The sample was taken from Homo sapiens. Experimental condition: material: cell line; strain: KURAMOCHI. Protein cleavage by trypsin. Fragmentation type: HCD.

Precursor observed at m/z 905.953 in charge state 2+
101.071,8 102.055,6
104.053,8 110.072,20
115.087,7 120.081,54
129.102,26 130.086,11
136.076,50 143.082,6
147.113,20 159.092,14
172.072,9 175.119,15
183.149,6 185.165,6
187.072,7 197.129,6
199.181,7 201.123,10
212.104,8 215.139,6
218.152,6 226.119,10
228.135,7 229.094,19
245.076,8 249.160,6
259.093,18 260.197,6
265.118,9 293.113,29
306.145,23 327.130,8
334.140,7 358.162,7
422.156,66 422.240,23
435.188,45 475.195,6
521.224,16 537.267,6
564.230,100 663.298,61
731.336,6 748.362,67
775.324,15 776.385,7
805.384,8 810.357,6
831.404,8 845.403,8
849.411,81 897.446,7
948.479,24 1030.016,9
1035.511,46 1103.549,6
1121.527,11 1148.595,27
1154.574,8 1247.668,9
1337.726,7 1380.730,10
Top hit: [Carbamyl]-VYEEVLSVTPNDGFAK (near certain, 99%)
Formula: C81H123N19O28; Backbone bonds with an ion: 13 of 15; Taxon: Homo sapiens; Measured neutral mass: 1809.891 Da; Order taken from the database: P10-N11, G13-F14
Annotation:
147.113 → y1
218.152 → y2
422.240 → y4
537.267 → y5
748.362 → y7
849.411 → y8
948.479 → y9
1035.511 → y10
1148.595 → y11
1247.668 → y12
143.082 → b1
306.145 → b2
435.188 → b3
564.230 → b4
663.298 → b5
776.385 → b6
129.102 → y1-H2O
130.086 → y1-NH3
201.123 → y2-NH3
731.336 → y7-NH3
831.404 → y8-H2O
845.403 → b7-H2O
115.087 → a1
212.104 → internal-PN
259.093 → internal-EE
265.118 → internal-YE-CO
293.113 → internal-YE
327.130 → internal-PND
358.162 → internal-EEV
422.156 → internal-YEE
521.224 → internal-YEEV
102.055 → imm(E)
120.081 → imm(F)
136.076 → imm(Y)